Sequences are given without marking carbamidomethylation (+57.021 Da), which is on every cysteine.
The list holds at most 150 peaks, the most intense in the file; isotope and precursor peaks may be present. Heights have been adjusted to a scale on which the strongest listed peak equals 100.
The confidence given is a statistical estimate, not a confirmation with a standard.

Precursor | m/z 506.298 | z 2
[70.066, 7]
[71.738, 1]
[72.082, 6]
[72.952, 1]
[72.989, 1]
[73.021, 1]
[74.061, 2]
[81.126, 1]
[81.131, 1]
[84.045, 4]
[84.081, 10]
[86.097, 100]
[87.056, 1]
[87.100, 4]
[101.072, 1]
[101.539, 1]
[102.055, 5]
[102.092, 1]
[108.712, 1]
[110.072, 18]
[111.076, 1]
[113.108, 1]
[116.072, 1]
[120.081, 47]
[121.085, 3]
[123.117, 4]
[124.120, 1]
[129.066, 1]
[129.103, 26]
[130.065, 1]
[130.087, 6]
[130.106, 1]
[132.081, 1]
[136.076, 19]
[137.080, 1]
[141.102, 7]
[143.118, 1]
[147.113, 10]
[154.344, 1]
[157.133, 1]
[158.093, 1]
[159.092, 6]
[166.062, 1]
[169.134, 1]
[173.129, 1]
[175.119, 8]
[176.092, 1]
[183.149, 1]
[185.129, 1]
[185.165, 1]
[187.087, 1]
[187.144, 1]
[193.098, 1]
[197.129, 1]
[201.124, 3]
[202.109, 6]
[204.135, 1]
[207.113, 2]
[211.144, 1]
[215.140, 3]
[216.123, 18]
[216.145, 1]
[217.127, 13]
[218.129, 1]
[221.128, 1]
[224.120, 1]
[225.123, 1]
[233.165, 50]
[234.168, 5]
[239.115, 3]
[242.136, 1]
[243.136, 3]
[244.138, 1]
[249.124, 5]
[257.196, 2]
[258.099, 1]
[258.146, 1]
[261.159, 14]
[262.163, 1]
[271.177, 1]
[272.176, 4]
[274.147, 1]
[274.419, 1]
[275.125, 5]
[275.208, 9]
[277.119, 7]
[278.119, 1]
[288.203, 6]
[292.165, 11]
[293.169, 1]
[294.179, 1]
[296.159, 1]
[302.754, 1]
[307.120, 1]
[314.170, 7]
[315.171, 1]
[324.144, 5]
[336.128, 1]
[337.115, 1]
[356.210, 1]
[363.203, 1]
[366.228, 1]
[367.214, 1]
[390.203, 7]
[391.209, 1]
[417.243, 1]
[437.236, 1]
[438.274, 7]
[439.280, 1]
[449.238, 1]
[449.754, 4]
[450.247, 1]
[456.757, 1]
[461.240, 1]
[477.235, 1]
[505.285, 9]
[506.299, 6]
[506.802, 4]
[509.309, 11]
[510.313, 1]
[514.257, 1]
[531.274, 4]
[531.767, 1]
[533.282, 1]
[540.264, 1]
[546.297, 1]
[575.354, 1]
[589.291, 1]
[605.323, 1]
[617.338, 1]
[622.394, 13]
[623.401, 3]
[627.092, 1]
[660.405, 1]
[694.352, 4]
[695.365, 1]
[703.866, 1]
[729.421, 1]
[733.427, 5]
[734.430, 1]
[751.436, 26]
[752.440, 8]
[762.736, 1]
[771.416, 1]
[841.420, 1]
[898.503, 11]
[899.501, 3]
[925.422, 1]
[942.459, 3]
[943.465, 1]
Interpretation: LFELAYKK
Reliability: 99%
Other possibilities: nothing close
PTMs: none | Formula: C50H78N10O12 | Calculated mass: 1010.5801 Da | Backbone bonds with an ion: 7 of 7 | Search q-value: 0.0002 | Measured neutral mass: 1010.581 Da | Order not fixed by the main ion series: none
Fragment assignments:
84.045: imm. E-H2O
84.081: imm. K-NH3
86.097: imm. L/I
87.100: imm. L/I isotope
102.055: imm. E
120.081: imm. F
121.085: imm. F isotope
129.103: y1-H2O
130.087: y1-NH3
130.106: y1-H2O isotope
136.076: imm. Y
137.080: imm. Y isotope
147.113: y1
157.133: internal LA-CO
185.129: internal LA
215.140: internal EL-CO
216.145: internal EL-CO isotope
225.123: internal EL-H2O
233.165: a2
234.168: a2 isotope
243.136: internal EL
244.138: internal EL isotope
249.124: internal FE-CO
257.196: y2-H2O
261.159: b2
262.163: b2 isotope
275.208: y2
277.119: internal FE
292.165: internal YK
293.169: internal YK isotope
296.159: internal ELA-H2O
314.170: internal ELA
315.171: internal ELA isotope
363.203: internal AYK
367.214: y6-H2O(2+)
390.203: b3
391.209: b3 isotope
438.274: y3
439.280: y3 isotope
449.754: y7(2+)
461.240: internal FELA
477.235: internal ELAY
506.299: precursor(2+)
506.802: precursor(2+) isotope
509.309: y4
510.313: y4 isotope
622.394: y5
623.401: y5 isotope
733.427: y6-H2O
734.430: y6-H2O isotope
751.436: y6
752.440: y6 isotope
898.503: y7
899.501: y7 isotope

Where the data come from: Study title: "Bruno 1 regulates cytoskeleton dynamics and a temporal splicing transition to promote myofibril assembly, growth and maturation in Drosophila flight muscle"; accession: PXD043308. Sample: Drosophila melanogaster. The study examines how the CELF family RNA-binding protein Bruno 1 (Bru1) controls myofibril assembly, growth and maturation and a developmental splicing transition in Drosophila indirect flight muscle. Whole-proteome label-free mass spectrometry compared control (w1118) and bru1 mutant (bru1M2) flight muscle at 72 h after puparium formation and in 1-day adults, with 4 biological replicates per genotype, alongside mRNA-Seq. Cleavage enzyme: trypsin. Setup: Q Exactive HF, HCD.